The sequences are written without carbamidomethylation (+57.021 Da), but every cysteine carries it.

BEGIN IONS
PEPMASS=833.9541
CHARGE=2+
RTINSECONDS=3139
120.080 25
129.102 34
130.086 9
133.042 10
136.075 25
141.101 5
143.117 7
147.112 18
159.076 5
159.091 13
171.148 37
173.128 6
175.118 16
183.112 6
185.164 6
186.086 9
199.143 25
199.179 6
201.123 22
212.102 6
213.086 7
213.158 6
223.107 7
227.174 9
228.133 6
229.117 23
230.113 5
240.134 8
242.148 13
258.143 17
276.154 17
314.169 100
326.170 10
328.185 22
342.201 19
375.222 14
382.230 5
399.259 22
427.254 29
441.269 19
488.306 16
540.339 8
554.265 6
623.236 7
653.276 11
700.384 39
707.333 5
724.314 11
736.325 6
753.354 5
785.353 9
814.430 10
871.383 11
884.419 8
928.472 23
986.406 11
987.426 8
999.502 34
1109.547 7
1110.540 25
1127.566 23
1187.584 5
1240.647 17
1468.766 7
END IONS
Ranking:
#1 VVDLLQANNPDLVEK [high]
PTMs: none
Backbone bonds with an ion: 12 of 14
Neutral mass: 1665.894 Da
Order taken from the database: P10-D11
Ions assigned: 147.112 y1; 276.154 y2; 375.222 y3; 488.306 y4; 700.384 y6; 814.430 y7; 928.472 y8; 999.502 y9; 1127.566 y10; 1240.647 y11; 1468.766 y13; 199.143 b2; 314.169 b3; 427.254 b4; 540.339 b5; 129.102 y1-H2O; 130.086 y1-NH3; 258.143 y2-H2O; 1109.547 y10-H2O; 1110.540 y10-NH3; 171.148 a2; 399.259 a4; 185.164 internal-LV-CO; 186.086 internal-AN; 199.179 internal-LL-CO; 201.123 internal-DL-CO; 212.102 internal-NP; 213.086 internal-PD; 213.158 internal-LV; 227.174 internal-LL; 229.117 internal-DL; 242.148 internal-LQ; 326.170 internal-PDL; 328.185 internal-VDL; 342.201 internal-DLL; 441.269 internal-VDLL
Likely also present: NVYHDGVVSQDTSLDFAGNFCR, 3+, precursor 834.38. Ions: 175.118 y1; 653.276 y5; 724.314 y6; 785.353 b7; 871.383 y7; 884.419 b8; 986.406 y8

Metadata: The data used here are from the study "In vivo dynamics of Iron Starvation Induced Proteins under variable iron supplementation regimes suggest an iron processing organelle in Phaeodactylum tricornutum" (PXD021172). Material from Phaeodactylum tricornutum was analysed. Recorded for this sample: material: cells. The protease here was trypsin. Instrument = Q Exactive Plus.